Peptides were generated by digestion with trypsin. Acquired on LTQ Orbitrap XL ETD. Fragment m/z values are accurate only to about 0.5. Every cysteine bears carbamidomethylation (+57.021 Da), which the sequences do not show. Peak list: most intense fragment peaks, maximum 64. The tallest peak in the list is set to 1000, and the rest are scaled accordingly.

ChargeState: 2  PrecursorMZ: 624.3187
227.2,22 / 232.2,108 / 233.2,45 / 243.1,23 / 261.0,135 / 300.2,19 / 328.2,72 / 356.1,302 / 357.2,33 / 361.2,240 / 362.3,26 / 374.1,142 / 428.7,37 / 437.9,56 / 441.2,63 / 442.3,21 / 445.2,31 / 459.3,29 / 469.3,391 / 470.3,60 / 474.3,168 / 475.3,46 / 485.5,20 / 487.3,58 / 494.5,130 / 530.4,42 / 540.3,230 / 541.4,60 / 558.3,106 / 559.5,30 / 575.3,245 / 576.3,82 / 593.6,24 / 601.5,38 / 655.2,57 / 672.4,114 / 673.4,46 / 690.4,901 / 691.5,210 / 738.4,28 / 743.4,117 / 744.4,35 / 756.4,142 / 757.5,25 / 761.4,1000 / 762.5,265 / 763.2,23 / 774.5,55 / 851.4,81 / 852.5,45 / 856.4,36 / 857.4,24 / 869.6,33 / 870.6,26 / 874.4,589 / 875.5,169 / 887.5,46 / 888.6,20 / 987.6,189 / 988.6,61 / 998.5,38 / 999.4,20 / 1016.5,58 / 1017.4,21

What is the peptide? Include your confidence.
EMILADTLEGR
Chance of being right: 99%
Competing matches: none

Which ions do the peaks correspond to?
  232.2 y2
  243.1 b2-18
  261.0 b2
  356.1 b3-18
  361.2 y3
  362.3 y3 iso1
  374.1 b3
  437.9 y8^2+
  459.3 a4
  469.3 b4-18
  474.3 y4
  475.3 y4 iso1
  487.3 b4
  494.5 y9^2+
  540.3 b5-18
  541.4 b5-18 iso1
  558.3 b5
  575.3 y5
  576.3 y5 iso1
  672.4 y6-18
  690.4 y6
  691.5 y6 iso1
  743.4 y7-18
  756.4 b7-18
  757.5 b7-18 iso1
  761.4 y7
  762.5 y7 iso1
  774.5 b7
  856.4 y8-18
  874.4 y8
  875.5 y8 iso1
  887.5 b8
  888.6 b8 iso1
  987.6 y9
  998.5 b9-18
  999.4 b9-18 iso1
  1016.5 b9
  1017.4 b9 iso1

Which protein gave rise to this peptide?
pyruvate, phosphate dikinase (TCDM_00696, V5BBD4), residues 603 to 613.

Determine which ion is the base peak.
m/z 761.4 is y7: the last 7 residues (ADTLEGR), charge 1+.

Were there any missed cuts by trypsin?
None.